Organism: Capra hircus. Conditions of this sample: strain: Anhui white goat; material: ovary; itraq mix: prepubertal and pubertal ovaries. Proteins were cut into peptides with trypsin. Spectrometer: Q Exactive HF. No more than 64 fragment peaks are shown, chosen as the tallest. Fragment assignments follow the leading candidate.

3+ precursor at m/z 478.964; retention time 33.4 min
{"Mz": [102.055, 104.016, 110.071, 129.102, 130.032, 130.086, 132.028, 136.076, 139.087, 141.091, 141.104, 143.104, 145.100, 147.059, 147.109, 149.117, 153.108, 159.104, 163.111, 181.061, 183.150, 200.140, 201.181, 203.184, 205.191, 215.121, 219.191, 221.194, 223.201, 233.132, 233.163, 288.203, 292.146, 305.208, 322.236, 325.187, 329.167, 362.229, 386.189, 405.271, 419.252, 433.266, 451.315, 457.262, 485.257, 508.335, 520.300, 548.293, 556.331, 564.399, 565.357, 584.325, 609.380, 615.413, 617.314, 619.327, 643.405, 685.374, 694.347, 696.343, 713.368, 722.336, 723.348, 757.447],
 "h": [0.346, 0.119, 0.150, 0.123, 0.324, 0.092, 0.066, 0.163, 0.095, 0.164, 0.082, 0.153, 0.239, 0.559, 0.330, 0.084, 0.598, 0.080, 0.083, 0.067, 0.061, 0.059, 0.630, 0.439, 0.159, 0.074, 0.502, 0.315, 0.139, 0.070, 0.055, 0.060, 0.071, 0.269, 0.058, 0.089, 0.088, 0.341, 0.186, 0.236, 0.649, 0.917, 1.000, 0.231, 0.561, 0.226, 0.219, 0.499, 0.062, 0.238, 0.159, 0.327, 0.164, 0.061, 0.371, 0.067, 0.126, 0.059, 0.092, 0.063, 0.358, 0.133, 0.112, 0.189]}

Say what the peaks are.
y1 at 451.315, y2 at 565.357, b1 at 362.229, b2 at 433.266, b4 at 643.405, b5 at 757.447, a2 at 405.271, a4 at 615.413, internal PLN at 325.187, cleaved tag at 305.208

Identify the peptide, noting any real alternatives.
[iTRAQ8plex]-GAPLNINK[iTRAQ8plex] (99%)